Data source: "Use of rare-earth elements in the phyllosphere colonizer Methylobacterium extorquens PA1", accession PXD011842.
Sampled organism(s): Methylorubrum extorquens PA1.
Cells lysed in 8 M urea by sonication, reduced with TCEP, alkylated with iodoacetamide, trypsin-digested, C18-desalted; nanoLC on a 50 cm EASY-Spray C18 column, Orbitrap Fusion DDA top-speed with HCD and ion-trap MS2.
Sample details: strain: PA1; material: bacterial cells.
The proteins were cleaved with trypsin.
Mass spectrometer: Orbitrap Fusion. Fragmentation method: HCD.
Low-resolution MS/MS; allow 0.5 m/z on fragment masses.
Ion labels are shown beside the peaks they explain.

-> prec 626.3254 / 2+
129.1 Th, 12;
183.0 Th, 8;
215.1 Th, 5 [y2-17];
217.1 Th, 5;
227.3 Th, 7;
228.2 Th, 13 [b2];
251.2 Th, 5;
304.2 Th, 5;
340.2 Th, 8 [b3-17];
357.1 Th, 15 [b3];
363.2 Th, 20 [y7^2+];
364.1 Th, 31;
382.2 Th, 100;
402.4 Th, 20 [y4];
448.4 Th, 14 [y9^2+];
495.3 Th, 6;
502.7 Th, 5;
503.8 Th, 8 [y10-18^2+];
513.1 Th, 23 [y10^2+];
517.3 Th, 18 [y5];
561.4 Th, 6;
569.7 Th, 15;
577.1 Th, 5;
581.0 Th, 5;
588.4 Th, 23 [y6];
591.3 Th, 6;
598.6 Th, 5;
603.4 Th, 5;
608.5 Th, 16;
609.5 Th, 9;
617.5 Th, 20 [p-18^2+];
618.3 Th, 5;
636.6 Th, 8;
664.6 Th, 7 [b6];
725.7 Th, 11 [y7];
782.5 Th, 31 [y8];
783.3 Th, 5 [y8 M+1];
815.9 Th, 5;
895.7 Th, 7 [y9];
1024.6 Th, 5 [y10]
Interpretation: LNELGHAN(deam)GIGR
Match probability: 98%
Runners-up: none in contention
Mods: deamidation on N8
Formula: C52H86N18O18
Bonds covered: 7 of 11
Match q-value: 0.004
Source protein: Argininosuccinate synthase (argG, A0A1S1P3R3)
Location: 256-267
Organism: Methylorubrum extorquens
Precursor neutral mass: 1250.636 Da
Order not shown by the fragments: L1-N2, G9-R12